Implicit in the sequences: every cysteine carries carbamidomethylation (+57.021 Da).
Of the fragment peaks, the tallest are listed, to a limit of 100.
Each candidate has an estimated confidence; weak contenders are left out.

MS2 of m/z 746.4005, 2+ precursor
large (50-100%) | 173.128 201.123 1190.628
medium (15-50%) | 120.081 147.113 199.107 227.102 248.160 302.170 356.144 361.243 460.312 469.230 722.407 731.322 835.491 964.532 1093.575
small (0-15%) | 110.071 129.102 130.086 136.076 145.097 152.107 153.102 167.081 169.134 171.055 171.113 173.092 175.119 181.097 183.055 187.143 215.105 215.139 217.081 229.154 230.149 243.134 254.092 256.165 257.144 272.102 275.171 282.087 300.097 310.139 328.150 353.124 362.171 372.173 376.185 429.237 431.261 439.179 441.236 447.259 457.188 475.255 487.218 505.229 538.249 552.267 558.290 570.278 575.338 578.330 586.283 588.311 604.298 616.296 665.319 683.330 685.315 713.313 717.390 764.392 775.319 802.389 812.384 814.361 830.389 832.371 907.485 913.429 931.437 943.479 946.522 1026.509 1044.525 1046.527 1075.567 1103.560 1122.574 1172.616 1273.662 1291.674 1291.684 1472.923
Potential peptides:
1. SLTPEELFDVLTK [99%]
Formula: C68H110N14O23
Precursor mass error: -0.3 ppm
Matched intensity: 80%
Cleavages seen: 11 of 12
Order taken from the database: S1-L2
Fragment matches: 173.128 [a_2], 201.123 [b_2], 1190.628 [y_10], 227.102 [int(PE)], 356.144 [int(PEE)], 199.107 [int(TP)], 964.532 [y_8], 248.160 [y_2], 731.322 [int(PEELFD)], 1093.575 [y_9], 722.407 [y_6], 460.312 [y_4], 302.170 [b_3], 835.491 [y_7], 361.243 [y_3], 147.113 [y_1], 469.230 [int(PEEL)], 120.081 [imm(F)], 575.338 [y_5], 129.102 [y_1-H2O], 130.086 [y_1-NH3], 1172.616 [y_10-H2O], 215.139 [int(LT)], 1075.567 [y_9-H2O], 171.113 [int(TP-CO)], 310.139 [int(TPE-H2O)], 328.150 [int(TPE)], 230.149 [y_2-H2O], 616.296 [int(PEELF)], 362.171 [int(FDV)], 1273.662 [y_11-H2O], 181.097 [int(TP-H2O)], 376.185 [int(LFD)], 946.522 [y_8-H2O], 475.255 [int(LFDV)], 372.173 [int(EEL)], 505.229 [int(ELFD)], 1291.674 [y_11], 441.236 [int(LTPE)], 457.188 [int(TPEE)], 243.134 [int(EL)], 187.143 [int(LT-CO)]

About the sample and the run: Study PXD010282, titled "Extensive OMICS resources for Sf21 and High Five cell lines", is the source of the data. Species listed for the study: Spodoptera frugiperda and Trichoplusia ni. Conditions of this sample: strain: Sf21; material: cells; extract: tryptic peptides, high pH reversed-phase prefractionated; method: MaxQuant Andromeda peak list, HCD FTMS. The protein sample was treated with trypsin for digestion. Fragment peaks have been charge-reduced to 1+ wherever their charge could be determined.